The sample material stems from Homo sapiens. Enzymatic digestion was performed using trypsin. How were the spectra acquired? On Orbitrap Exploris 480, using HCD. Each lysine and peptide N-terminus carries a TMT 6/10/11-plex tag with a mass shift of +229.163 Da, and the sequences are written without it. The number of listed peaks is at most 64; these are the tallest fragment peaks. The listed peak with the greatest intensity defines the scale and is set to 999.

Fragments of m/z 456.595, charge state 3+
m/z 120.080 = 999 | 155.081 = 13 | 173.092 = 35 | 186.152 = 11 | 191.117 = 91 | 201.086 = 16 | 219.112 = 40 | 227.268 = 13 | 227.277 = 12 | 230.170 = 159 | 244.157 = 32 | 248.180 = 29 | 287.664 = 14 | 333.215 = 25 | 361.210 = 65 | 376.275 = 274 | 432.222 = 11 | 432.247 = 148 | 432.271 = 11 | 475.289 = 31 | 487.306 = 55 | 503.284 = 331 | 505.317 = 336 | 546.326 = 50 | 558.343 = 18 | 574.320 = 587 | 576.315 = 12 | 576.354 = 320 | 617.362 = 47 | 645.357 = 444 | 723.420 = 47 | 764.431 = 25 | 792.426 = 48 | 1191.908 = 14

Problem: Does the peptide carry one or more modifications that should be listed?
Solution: No reportable modification.

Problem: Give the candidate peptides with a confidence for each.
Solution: MAAAAFAEK
Match confidence: high, 99%

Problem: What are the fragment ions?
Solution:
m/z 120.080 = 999 [imm(F)] | 155.081 = 13 [unknown] | 173.092 = 35 [internal AE-CO] | 186.152 = 11 [unknown] | 191.117 = 91 [internal AF-CO] | 201.086 = 16 [internal AE] | 219.112 = 40 [internal AF] | 227.268 = 13 [unknown] | 227.277 = 12 [unknown] | 230.170 = 159 [intact tag] | 244.157 = 32 [y2-H2O++] | 248.180 = 29 [unknown] | 287.664 = 14 [unknown] | 333.215 = 25 [a1] | 361.210 = 65 [b1] | 376.275 = 274 [y1] | 432.222 = 11 [unknown] | 432.247 = 148 [b2] | 432.271 = 11 [unknown] | 475.289 = 31 [a3] | 487.306 = 55 [y2-H2O] | 503.284 = 331 [b3] | 505.317 = 336 [y2] | 546.326 = 50 [a4] | 558.343 = 18 [y3-H2O] | 574.320 = 587 [b4] | 576.315 = 12 [unknown] | 576.354 = 320 [y3] | 617.362 = 47 [a5] | 645.357 = 444 [b5] | 723.420 = 47 [y4] | 764.431 = 25 [a6] | 792.426 = 48 [b6] | 1191.908 = 14 [unknown]

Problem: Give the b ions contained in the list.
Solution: b1, b2, b3, b4, b5 and b6.

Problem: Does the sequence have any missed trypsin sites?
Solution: The peptide contains none.

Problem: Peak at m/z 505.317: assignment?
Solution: Identity of m/z 505.317: y2 - the last 2 residues (EK), charge 1+.